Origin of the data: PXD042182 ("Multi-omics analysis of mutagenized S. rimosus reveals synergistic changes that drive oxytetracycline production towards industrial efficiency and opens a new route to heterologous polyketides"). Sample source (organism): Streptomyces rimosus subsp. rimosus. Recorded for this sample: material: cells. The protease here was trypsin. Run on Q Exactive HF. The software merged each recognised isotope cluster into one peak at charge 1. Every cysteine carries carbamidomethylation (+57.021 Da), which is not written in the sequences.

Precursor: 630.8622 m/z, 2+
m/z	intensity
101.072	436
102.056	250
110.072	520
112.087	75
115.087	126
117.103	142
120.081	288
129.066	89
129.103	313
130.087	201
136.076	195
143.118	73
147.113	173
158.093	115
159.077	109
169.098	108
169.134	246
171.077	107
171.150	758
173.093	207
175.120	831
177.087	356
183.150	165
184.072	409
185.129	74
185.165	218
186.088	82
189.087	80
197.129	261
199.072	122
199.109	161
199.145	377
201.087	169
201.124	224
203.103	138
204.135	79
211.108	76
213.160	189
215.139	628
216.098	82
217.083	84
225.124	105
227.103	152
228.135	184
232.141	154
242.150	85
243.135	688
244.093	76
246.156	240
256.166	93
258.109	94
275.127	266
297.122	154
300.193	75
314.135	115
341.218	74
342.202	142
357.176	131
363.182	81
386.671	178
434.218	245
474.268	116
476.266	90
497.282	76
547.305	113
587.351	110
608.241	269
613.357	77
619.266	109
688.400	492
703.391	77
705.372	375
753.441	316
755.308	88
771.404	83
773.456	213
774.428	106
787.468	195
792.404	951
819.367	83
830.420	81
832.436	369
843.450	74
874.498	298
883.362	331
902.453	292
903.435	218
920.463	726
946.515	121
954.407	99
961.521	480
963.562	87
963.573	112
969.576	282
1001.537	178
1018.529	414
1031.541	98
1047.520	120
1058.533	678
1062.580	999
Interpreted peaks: y1 +R at 175.120 | y2 +A at 246.156 | y4 +VE at 474.268 | y5 +L at 587.351 | y6 +T at 688.400 | y8 +SV at 874.498 | y9 +S at 961.521 | y10 +T at 1062.580 | b2 +VV at 199.145 | b3 +T at 300.193 | b8 at 787.468 | y1-NH3 at 158.093 | a2 at 171.150 | LVE internal at 342.202 | imm E at 102.056 | imm R-NH3 at 112.087
Call: VVTSSVTLVEAR
Match confidence: 0.99
PTMs: none
Monoisotopic mass: 1259.7085 Da
Error: +1.1 ppm
Backbone bonds with an ion: 8 of 11
Precursor neutral mass: 1259.710 Da
Order not fixed by the main ion series: S5-V6, V9-E10